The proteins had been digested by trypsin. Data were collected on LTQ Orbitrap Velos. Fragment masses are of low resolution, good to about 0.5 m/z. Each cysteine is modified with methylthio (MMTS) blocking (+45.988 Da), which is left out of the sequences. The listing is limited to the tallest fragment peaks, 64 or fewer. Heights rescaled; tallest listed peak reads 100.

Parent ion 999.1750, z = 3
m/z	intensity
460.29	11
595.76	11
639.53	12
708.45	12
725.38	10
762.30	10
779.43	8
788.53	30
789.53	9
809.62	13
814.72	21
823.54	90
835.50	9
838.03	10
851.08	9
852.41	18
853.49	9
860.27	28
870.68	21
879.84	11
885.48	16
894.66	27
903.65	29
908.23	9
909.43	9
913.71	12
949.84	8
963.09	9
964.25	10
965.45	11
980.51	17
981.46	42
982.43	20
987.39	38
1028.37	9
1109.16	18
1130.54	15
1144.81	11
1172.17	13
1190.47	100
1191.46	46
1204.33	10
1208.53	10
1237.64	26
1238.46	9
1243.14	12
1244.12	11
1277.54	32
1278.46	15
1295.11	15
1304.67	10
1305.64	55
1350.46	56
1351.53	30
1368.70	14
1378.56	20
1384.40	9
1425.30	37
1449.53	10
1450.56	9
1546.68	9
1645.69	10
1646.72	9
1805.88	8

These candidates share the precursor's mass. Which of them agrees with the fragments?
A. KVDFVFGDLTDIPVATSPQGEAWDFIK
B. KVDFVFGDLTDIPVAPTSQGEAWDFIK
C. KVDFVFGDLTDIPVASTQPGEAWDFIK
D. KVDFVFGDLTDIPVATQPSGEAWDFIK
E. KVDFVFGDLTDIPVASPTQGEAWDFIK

Answer: A (KVDFVFGDLTDIPVATSPQGEAWDFIK). b and y ions matched: 29 for A, 22 for B, 26 for C, 25 for D and 22 for E.

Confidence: 99%
Assigned peaks: 595.76: y10^2; 725.38: y13^2; 762.30: y6-17; 779.43: y6; 809.62: b15^2; 823.54: y15^2; 851.08: b16-18^2; 860.27: b16^2; 879.84: y16^2; 903.65: b17^2; 908.23: y7 or b8; 965.45: y8; 1109.16: b21^2; 1130.54: y21^2; 1144.81: b22^2; 1190.47: y10; 1191.46: y10 iso1; 1204.33: y22^2; 1237.64: b23^2 or b11; 1277.54: y11; 1278.46: y11 iso1; 1295.11: b24^2; 1350.46: b12; 1351.53: b12 iso1; 1368.70: b25^2; 1378.56: y12; 1425.30: b26^2; 1449.53: y13; 1450.56: y13 iso1; 1546.68: b14; 1645.69: y15; 1646.72: y15 iso1; 1805.88: b17